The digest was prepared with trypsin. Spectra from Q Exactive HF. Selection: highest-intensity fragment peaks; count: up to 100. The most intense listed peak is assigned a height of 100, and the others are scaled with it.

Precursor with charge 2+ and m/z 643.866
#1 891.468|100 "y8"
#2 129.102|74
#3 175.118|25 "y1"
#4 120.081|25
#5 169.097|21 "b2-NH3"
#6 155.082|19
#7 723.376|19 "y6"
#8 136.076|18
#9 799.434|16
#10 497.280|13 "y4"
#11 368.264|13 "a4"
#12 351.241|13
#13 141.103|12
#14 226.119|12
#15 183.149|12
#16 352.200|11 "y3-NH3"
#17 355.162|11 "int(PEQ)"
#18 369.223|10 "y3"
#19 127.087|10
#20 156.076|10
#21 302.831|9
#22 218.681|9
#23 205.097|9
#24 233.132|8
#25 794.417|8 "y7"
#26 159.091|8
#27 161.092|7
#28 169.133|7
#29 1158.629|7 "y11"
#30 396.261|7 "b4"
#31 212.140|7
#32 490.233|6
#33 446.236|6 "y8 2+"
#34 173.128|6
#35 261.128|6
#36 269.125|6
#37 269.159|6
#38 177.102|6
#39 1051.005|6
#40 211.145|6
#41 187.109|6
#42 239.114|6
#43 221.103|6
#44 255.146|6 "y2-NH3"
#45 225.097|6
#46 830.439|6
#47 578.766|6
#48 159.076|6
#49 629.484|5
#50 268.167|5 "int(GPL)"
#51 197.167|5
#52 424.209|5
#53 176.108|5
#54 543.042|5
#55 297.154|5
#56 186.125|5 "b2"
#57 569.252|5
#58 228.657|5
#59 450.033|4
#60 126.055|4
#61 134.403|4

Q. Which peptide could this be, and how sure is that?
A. KGPLPAPEQPPR
Confidence: almost certain

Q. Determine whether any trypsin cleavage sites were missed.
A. Yes, 1: after K1.